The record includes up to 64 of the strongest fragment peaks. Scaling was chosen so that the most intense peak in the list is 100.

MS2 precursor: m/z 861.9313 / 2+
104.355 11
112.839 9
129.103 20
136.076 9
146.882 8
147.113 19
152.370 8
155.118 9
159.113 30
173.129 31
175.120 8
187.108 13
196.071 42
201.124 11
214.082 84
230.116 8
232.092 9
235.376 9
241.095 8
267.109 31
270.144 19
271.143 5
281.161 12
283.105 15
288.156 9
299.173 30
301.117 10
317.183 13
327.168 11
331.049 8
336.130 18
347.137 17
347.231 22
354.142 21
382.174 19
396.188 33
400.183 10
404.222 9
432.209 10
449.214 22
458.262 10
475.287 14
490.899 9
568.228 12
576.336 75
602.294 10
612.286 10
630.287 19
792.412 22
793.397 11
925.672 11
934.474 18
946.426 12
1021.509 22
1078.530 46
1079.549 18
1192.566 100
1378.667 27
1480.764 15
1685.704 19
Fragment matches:
* 129.103 = y1-H2O
* 147.113 = y1
* 159.113 = internal SV-CO
* 173.129 = internal SI-CO
* 187.108 = internal SV
* 201.124 = internal SI
* 214.082 = b3-H2O
* 232.092 = b3
* 270.144 = internal SSI-H2O
* 288.156 = internal SSI
* 327.168 = b4-H2O
* 347.231 = y3
* 432.209 = b5
* 458.262 = y4-NH3
* 475.287 = y4
* 576.336 = y5
* 792.412 = y7
* 934.474 = y9
* 1021.509 = y10
* 1078.530 = y11
* 1192.566 = y12
* 1378.667 = y14
Possible peptides:
1. GSSISVNGSAATDTQSLK (high, 99%)
Precursor mass error: +2.8 ppm
Bond coverage: 12 of 17
Protein: Outer membrane protein assembly factor BamA (bamA, A0AAE6IUM7)
Residues whose order the peaks leave open: G1-S3, T12-D13, S16-L17

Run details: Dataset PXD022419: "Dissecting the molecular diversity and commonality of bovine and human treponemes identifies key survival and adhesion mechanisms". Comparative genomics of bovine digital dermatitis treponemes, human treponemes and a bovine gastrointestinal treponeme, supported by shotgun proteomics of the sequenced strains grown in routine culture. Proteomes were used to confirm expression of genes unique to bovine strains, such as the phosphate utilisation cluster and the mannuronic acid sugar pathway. Recorded for this sample: material: cell pellet. Protease: trypsin. For these measurements the instrument was Q Exactive.